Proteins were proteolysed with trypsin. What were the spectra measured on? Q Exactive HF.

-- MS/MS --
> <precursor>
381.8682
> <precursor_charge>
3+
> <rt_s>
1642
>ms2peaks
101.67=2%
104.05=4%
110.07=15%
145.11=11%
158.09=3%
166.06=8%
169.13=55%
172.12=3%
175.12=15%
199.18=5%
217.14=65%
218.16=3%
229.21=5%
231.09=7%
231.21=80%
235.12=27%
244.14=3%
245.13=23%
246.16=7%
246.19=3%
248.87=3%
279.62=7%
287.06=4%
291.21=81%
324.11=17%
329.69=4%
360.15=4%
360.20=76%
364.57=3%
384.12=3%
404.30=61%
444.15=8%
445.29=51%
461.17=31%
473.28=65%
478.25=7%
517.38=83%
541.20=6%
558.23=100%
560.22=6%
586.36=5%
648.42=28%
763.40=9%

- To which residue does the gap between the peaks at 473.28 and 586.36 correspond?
  A residue mass of 113.08, that of leucine or isoleucine (L/I), matches the observed gap of 113.08.

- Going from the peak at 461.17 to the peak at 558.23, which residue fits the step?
  The spacing comes out at 97.06. That corresponds to proline (P), residue mass 97.05.

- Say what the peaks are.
  * 175.12 = y(1) +R
* 324.11 = y(2) +C[Methylthio]
* 461.17 = y(3) +H
* 231.09 = y(3)^2+
* 558.23 = y(4) +P
* 279.62 = y(4)^2+
* 246.16 = b(1) +[iTRAQ4plex]-T
* 360.20 = b(2) +N
* 473.28 = b(3) +L
* 586.36 = b(4) +L
* 158.09 = y(1)-17
* 444.15 = y(3)-17
* 541.20 = y(4)-17
* 218.16 = a(1)
* 445.29 = a(3)
* 235.12 = int(PH)
* 287.06 = int(HC[Methylthio])
* 110.07 = H immonium
* 145.11 = cleaved tag

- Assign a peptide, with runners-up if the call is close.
  [iTRAQ4plex]-TNLLPHC[Methylthio]R
Match probability: 99%

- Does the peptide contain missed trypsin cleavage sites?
  None present.

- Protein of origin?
  Alpha-amylase/trypsin inhibitor CM3 (P17314, Triticum aestivum), residues 37 to 44 (other genes whose proteins hold it: 9).

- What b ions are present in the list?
  b1, b2, b3 and b4.